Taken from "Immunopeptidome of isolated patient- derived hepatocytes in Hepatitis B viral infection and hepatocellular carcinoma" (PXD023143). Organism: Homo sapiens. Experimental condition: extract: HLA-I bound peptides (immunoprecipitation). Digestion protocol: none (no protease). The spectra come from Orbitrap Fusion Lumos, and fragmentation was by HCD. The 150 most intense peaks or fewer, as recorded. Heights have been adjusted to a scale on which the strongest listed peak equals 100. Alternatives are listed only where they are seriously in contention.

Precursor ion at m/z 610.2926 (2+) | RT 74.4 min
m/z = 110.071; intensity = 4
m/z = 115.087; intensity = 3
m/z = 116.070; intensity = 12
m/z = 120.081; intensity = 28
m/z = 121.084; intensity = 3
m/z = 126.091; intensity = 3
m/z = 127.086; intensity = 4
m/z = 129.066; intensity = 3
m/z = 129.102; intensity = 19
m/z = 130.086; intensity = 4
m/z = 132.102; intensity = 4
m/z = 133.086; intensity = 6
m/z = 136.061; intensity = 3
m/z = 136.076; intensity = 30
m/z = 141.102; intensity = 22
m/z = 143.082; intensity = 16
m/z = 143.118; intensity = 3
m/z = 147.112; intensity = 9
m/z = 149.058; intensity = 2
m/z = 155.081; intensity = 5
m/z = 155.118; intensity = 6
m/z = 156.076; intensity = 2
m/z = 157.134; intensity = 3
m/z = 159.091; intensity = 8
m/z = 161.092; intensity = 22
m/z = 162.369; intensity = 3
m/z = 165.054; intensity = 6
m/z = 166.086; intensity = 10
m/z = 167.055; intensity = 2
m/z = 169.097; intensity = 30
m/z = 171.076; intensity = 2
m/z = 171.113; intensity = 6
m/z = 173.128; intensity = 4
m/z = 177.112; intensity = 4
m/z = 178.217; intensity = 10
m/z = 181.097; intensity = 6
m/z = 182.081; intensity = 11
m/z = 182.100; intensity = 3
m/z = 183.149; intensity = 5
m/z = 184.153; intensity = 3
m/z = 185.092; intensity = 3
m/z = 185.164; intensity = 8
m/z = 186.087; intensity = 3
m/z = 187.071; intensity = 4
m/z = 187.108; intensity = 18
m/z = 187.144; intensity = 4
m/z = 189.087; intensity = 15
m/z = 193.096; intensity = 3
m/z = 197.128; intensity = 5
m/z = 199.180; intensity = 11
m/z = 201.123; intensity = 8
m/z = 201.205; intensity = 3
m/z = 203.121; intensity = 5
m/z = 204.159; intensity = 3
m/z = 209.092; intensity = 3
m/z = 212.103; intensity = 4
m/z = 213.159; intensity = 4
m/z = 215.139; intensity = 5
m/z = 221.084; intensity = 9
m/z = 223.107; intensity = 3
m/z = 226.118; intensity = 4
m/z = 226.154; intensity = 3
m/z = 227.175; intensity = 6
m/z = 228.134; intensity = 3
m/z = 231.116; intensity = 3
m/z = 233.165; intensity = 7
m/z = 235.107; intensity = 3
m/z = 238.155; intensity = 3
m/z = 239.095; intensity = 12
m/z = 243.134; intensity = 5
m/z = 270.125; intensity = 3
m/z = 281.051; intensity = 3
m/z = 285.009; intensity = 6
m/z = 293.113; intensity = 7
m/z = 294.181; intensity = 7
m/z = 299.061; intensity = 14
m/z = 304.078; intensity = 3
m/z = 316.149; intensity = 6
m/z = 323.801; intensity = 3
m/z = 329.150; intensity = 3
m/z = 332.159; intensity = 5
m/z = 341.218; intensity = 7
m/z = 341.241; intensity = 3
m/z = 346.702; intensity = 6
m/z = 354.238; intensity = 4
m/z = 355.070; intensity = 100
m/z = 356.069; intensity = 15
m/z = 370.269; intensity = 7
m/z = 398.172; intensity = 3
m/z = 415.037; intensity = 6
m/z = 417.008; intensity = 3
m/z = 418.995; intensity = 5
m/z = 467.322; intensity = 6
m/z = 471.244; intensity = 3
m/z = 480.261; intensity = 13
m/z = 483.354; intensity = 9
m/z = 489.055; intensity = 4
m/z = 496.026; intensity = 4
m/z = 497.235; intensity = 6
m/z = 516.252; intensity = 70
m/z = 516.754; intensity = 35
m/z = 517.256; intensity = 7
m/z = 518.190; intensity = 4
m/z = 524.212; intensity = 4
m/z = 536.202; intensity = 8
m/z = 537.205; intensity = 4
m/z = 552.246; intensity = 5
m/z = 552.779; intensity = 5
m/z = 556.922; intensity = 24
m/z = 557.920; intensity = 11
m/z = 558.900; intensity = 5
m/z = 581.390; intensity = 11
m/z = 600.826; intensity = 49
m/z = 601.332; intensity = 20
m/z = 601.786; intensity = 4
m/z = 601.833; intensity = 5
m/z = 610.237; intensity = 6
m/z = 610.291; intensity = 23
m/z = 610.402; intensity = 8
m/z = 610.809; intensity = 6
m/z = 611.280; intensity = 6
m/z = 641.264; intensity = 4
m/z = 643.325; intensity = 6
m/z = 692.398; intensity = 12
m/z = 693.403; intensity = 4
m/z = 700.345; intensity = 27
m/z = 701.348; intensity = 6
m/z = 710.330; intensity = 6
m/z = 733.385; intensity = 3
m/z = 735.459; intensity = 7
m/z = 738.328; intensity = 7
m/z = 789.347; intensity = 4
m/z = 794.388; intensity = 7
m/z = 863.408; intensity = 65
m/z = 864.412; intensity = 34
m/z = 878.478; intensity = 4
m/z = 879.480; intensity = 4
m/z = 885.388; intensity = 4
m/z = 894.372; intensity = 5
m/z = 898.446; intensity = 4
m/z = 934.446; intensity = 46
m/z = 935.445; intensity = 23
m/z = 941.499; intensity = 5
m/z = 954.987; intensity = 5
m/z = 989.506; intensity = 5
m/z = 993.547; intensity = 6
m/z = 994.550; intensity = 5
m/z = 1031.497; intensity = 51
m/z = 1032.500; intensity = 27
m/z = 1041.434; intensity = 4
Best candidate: STPAYGYWFK
Confidence: 99%
Also possible: none
Chemical formula: C61H78N12O15
Error: -0.3 ppm
Bonds covered: 8 of 9
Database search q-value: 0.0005
From protein: Sialic acid-binding Ig-like lectin 10 (SIGLEC10, Q96LC7)
Position in protein: 53-62
Species: Homo sapiens
Order taken from the database: S1-T2
Assignments: 516.252 y8++, 863.408 y6, 1031.497 y8, 934.446 y7, 516.754 y8++ isotope, 864.412 y6 isotope, 136.076 immonium Y, 120.081 immonium F, 700.345 y5, 1032.500 y8 isotope, 610.291 precursor++, 935.445 y7 isotope, 161.092 a2, 129.102 y1-H2O, 189.087 b2, 480.261 y3, 147.112 y1, 159.091 immonium W, 294.181 y2, 738.328 internal-PAYGYW, 517.256 y8++ 2nd isotope, 643.325 y4, 701.348 y5 isotope, 332.159 internal-PAY, 552.246 internal-PAYGY, 130.086 y1-NH3, 121.084 immonium F isotope, 171.076 b2-H2O